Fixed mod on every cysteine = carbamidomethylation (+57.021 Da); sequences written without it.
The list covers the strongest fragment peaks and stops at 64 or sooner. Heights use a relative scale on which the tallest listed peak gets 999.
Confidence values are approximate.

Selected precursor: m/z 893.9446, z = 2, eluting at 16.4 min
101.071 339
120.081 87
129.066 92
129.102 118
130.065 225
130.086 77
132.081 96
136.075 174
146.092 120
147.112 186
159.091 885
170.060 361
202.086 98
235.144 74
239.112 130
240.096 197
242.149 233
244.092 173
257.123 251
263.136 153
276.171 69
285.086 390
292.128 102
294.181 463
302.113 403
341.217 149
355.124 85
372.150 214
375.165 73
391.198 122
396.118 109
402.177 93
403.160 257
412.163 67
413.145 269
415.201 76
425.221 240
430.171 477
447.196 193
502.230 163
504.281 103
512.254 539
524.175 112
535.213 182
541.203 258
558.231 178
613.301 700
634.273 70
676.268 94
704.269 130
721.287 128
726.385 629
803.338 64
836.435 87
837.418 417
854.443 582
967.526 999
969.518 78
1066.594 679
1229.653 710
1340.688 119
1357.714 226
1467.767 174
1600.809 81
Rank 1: WDQQYVIQLTSMFK
Confidence in the match: 0.99
Next best: n/a
Modified residues: none; Intensity explained: 80%; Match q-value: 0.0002; Precursor neutral mass: 1785.875 Da
Peaks accounted for:
| m/z | ion |
|---|---|
| 101.071 | immonium Q |
| 120.081 | immonium F |
| 129.102 | y1-18 |
| 130.086 | y1-17 |
| 136.075 | immonium Y |
| 147.112 | y1 |
| 159.091 | immonium W |
| 235.144 | internal YV-28 |
| 242.149 | internal IQ |
| 244.092 | internal DQ |
| 257.123 | internal QQ |
| 263.136 | internal YV |
| 276.171 | y2-18 |
| 292.128 | internal QY |
| 294.181 | y2 |
| 302.113 | b2 |
| 341.217 | internal VIQ |
| 372.150 | internal DQQ |
| 391.198 | internal QYV |
| 402.177 | a3 |
| 412.163 | b3-18 |
| 413.145 | b3-17 |
| 425.221 | y3 |
| 430.171 | b3 |
| 504.281 | internal QYVI |
| 512.254 | y4 |
| 535.213 | internal DQQY |
| 541.203 | b4-17 |
| 558.231 | b4 |
| 613.301 | y5 |
| 704.269 | b5-17 |
| 721.287 | b5 |
| 726.385 | y6 |
| 803.338 | b6-17 |
| 836.435 | y7-18 |
| 837.418 | y7-17 |
| 854.443 | y7 |
| 967.526 | y8 |
| 1066.594 | y9 |
| 1229.653 | y10 |
| 1340.688 | y11-17 |
| 1357.714 | y11 |
| 1467.767 | y12-18 |
| 1600.809 | y13 |

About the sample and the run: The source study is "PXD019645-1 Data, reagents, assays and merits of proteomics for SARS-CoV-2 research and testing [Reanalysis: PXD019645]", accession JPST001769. enzyme=trypsin. Measured on Orbitrap Fusion Lumos.